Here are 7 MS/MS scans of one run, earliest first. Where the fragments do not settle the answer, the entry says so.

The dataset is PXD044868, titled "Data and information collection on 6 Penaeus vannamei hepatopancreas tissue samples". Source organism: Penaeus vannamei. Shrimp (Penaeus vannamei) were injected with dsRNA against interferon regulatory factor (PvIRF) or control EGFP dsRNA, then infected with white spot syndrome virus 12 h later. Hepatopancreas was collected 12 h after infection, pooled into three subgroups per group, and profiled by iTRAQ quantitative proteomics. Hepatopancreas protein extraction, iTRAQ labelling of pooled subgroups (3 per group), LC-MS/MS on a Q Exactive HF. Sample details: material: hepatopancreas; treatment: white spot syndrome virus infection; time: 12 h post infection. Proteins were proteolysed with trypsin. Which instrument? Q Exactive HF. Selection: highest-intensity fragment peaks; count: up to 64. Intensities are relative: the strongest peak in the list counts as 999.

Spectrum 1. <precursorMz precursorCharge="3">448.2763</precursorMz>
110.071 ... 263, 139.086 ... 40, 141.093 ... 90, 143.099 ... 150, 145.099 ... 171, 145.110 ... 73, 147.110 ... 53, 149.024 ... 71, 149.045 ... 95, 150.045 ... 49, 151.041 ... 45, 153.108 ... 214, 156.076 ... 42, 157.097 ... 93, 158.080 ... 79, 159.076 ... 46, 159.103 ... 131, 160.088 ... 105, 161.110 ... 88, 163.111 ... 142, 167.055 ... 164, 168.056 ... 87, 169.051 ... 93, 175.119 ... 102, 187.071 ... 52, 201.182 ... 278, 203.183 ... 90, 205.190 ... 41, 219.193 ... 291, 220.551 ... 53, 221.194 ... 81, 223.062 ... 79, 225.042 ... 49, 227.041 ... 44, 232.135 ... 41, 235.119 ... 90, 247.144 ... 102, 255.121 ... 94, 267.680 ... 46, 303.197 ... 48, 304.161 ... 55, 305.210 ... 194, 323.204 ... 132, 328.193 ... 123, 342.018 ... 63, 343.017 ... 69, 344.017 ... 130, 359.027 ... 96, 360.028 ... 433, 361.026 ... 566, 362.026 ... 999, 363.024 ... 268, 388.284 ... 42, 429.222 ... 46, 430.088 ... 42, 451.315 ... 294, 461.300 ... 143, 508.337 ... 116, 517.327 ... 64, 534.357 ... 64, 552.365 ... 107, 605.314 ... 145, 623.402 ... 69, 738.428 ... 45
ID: TK[iTRAQ8plex]ADATK[iTRAQ8plex]
Confidence in the match: 0.60
Fragment ions: y1 at 451.315, y2 at 552.365, y3 at 623.402, y4 at 738.428, b2 at 534.357, b2(2+) at 267.680, b3(2+) at 303.197, b2-17 at 517.327, tag ion at 305.210

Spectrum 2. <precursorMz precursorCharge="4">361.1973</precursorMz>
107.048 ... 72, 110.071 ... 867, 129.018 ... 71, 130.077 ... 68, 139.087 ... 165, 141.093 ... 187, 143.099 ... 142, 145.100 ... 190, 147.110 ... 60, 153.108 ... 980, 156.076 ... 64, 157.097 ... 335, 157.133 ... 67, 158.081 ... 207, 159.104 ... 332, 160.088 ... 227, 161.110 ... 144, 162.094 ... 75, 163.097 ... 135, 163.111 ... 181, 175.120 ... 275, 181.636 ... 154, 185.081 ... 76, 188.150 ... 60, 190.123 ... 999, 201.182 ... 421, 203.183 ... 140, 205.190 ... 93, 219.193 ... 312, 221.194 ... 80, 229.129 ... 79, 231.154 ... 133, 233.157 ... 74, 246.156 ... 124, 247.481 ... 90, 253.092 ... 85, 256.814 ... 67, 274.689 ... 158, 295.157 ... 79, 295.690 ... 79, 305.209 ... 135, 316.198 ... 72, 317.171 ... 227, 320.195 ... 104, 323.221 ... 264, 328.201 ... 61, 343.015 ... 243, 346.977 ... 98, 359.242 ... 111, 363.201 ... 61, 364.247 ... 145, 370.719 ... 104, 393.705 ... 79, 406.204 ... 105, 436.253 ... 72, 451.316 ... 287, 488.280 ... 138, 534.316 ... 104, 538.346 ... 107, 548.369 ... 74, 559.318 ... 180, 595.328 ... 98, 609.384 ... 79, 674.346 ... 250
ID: [iTRAQ8plex]-PSAAHDAEIAR
Confidence in the match: 0.95
Mods: an iTRAQ 8-plex tag on the N-terminus
Fragment ions: y1 at 175.120, y2 at 246.156, y3 at 359.242, y4 at 488.280, y5 at 559.318, y6 at 674.346, y7(2+) at 406.204, y2-17 at 229.129, imm(H) at 110.071

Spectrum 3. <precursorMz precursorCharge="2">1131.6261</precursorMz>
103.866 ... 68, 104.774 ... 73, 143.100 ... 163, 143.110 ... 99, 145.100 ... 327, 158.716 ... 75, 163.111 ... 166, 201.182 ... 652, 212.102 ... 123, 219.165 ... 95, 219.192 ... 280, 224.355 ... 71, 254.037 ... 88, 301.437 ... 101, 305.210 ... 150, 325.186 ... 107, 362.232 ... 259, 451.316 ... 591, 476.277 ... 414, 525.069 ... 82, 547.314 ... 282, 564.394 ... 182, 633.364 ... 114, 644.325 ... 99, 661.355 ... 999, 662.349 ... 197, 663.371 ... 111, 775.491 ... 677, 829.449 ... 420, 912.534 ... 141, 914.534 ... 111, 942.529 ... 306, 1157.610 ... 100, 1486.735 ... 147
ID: [iTRAQ8plex]-GNANPAISQAEEPNIK[iTRAQ8plex] at M+1
Confidence in the match: 0.99
Mods: an iTRAQ 8-plex tag on the N-terminus and an iTRAQ 8-plex tag on K16; Taxon: Penaeus vannamei
Fragment ions: y1 at 451.316, y2 at 564.394, y4 at 775.491, b1 at 362.232, b2 at 476.277, b3 at 547.314, b4 at 661.355, b6 at 829.449, b7 at 942.529, b9 at 1157.610, b12 at 1486.735, b4-17 at 644.325, a4 at 633.364, a7 at 914.534, int NP at 212.102, int PNI at 325.186, tag ion at 305.210

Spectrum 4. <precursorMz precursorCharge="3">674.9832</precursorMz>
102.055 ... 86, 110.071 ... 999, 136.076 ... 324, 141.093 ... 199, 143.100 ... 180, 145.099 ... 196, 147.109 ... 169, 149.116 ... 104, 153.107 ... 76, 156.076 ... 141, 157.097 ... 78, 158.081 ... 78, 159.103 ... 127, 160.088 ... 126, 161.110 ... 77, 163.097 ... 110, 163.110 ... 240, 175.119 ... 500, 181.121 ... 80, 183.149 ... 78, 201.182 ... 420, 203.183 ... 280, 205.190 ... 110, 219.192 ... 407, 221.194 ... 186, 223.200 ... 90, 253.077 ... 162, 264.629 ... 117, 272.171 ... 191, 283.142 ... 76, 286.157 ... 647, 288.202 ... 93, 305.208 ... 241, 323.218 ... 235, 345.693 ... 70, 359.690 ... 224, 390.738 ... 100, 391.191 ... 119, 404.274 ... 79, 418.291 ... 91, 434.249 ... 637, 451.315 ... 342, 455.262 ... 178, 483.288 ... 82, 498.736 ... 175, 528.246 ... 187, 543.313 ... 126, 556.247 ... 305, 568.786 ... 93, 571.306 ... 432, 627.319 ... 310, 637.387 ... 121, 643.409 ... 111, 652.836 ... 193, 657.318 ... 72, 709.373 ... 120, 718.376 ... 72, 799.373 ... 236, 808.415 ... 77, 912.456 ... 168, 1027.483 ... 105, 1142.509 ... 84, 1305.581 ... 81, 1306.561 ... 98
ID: [iTRAQ8plex]-EHFYDDLGDVHTDR
Confidence in the match: 0.99
Mods: an iTRAQ 8-plex tag on the N-terminus; Cleavage: one end was not made by the enzyme
Fragment ions: y1 at 175.119, y3 at 391.191, y4 at 528.246, y4(2+) at 264.629, y5 at 627.319, y7 at 799.373, y8 at 912.456, y9 at 1027.483, y10 at 1142.509, y11 at 1305.581, b1 at 434.249, b2 at 571.306, b2(2+) at 286.157, b3 at 718.376, b3(2+) at 359.690, b5(2+) at 498.736, b6(2+) at 556.247, a2 at 543.313, imm(E) at 102.055, imm(H) at 110.071, imm(Y) at 136.076, tag ion at 305.208

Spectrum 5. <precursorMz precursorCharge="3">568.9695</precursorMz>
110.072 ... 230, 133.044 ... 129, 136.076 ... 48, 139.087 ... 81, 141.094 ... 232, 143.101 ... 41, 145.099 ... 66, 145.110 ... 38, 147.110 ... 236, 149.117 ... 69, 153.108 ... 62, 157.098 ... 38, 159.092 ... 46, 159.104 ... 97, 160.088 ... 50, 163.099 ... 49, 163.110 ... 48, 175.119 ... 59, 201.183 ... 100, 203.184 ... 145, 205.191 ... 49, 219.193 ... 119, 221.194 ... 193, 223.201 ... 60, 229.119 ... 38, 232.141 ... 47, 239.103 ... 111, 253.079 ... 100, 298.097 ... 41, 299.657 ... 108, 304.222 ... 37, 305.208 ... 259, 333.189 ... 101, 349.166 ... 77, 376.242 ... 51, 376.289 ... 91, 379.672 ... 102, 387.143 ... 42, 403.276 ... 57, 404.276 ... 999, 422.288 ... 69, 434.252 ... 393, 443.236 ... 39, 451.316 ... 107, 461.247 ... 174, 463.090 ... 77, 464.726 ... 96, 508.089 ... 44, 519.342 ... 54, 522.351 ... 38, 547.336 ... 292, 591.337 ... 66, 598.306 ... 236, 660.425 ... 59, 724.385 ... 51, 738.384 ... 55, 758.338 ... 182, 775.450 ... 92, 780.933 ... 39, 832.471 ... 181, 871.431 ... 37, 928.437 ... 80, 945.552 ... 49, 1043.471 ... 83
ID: [iTRAQ8plex]-EILDGLC[Carbamidomethyl]HQTGR at M+2
Confidence in the match: 0.99
Mods: an iTRAQ 8-plex tag on the N-terminus and carbamidomethylation on C7; Taxon: Penaeus vannamei
Fragment ions: y1 at 175.119, y2 at 232.141, y3 at 333.189, y4 at 461.247, y5 at 598.306, y5(2+) at 299.657, y6 at 758.338, y6(2+) at 379.672, y8 at 928.437, y8(2+) at 464.726, y9 at 1043.471, b1 at 434.252, b2 at 547.336, b3 at 660.425, b4 at 775.450, b5 at 832.471, b6 at 945.552, y4-18 at 443.236, a2 at 519.342, imm(H) at 110.072, imm(C(cam)) at 133.044

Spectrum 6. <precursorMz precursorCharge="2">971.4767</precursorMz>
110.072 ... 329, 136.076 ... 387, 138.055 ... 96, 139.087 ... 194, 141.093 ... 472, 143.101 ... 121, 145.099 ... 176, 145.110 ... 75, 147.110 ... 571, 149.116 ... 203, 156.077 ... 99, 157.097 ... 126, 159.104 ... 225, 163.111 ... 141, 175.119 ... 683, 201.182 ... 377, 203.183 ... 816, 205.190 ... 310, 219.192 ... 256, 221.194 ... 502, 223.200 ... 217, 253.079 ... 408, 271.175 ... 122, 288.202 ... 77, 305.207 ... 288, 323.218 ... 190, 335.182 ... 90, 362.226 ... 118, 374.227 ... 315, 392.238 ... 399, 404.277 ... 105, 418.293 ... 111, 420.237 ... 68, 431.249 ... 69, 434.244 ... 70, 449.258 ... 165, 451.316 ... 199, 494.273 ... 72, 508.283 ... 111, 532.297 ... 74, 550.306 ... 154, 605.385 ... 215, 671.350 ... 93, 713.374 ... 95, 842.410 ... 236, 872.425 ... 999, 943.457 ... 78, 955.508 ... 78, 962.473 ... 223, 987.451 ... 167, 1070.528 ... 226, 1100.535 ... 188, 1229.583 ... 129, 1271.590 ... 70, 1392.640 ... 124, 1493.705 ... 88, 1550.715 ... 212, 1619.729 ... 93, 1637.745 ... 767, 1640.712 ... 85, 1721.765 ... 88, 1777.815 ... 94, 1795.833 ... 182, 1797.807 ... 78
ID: [iTRAQ8plex]-SGTYELDSNYGYIR
Confidence in the match: 0.99
Mods: an iTRAQ 8-plex tag on the N-terminus; Taxon: Penaeus vannamei; Cleavage: one end was not made by the enzyme
Fragment ions: y1 at 175.119, y2 at 288.202, y4 at 508.283, y5 at 671.350, y7 at 872.425, y8 at 987.451, y9 at 1100.535, y10 at 1229.583, y11 at 1392.640, y12 at 1493.705, y13 at 1550.715, b1 at 392.238, b2 at 449.258, b3 at 550.306, b4 at 713.374, b5 at 842.410, b6 at 955.508, b7 at 1070.528, b9 at 1271.590, y2-17 at 271.175, y3-17 at 434.244, b2-18 at 431.249, b3-18 at 532.297, b12-17 at 1637.745, precursor-18(2+) at 962.473, imm(Y) at 136.076

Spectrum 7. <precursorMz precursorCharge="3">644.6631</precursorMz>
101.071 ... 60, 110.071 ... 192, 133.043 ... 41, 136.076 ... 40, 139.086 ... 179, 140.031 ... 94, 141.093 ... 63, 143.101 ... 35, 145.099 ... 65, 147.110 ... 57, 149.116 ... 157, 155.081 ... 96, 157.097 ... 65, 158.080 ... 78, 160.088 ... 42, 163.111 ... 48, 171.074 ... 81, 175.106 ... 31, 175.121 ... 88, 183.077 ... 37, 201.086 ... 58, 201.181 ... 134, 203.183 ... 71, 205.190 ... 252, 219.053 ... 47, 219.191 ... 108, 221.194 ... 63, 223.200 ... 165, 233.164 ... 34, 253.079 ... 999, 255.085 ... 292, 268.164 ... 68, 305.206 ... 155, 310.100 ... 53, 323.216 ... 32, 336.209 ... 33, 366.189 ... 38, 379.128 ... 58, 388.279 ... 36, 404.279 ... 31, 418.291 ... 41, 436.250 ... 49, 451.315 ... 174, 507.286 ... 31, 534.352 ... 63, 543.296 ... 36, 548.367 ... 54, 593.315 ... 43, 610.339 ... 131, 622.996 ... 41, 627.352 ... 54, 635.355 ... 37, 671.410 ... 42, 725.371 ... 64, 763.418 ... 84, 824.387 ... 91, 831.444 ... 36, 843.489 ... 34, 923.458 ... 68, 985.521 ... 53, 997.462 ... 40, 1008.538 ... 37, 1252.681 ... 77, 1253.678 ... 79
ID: [iTRAQ8plex]-MAMADVLC[Carbamidomethyl]HM[Oxidation]K[iTRAQ8plex] at M+1
Confidence in the match: 0.45
Fragment ions: y1 at 451.315, b1 at 436.250, b2 at 507.286, b5 at 824.387, b6 at 923.458, y2-64 at 534.352, y3-64 at 671.410, y4-64 at 831.444, precursor-64(3+) at 622.996, imm(H) at 110.071, imm(C(cam)) at 133.043